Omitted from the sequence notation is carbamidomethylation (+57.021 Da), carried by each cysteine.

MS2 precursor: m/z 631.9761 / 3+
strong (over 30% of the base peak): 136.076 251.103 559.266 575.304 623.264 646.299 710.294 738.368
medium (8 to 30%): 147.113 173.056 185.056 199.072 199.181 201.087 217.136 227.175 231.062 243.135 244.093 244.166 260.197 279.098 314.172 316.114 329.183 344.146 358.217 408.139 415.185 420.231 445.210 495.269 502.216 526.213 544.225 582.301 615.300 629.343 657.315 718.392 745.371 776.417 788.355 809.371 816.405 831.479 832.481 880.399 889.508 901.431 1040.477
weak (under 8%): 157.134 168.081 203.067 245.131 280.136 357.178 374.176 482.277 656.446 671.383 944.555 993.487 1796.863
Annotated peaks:
526.213 y(4)
623.264 y(5) +P
710.294 y(6) +S
809.371 y(7) +V
880.399 y(8) +A
993.487 y(9) +L
231.062 b(2) +DD
344.146 b(3) +L
415.185 b(4) +A
544.225 b(5) +E
657.315 b(6) +I
788.355 b(7) +M
901.431 b(8) +L
559.266 y(5)-CH4SO
646.299 y(6)-CH4SO
745.371 y(7)-CH4SO
816.405 y(8)-CH4SO
203.067 a(2)
314.172 int LAE
358.217 int IML
374.176 int EIM
445.210 int AEIM
Call: DDLAEIMLLAVSPGM[Oxidation]M[Oxidation]R, near certain, 98%
Calculated monoisotopic mass: 1892.9046 Da
Protein: Urease accessory protein UreH (ureH, Q09067)
Protein positions: 43-59
Probable second peptide in the scan: LGDTDLIAEVEHDYTIYGEELK (4+), giving y(1) 147.113, y(2) 260.197, b(5) 502.216, y(5) 575.304, b(6) 615.300, y(6) 738.368

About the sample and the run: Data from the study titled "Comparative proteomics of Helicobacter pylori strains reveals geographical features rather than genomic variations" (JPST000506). Experimental condition: organism: Helicobacter pylori. Cleaved with trypsin.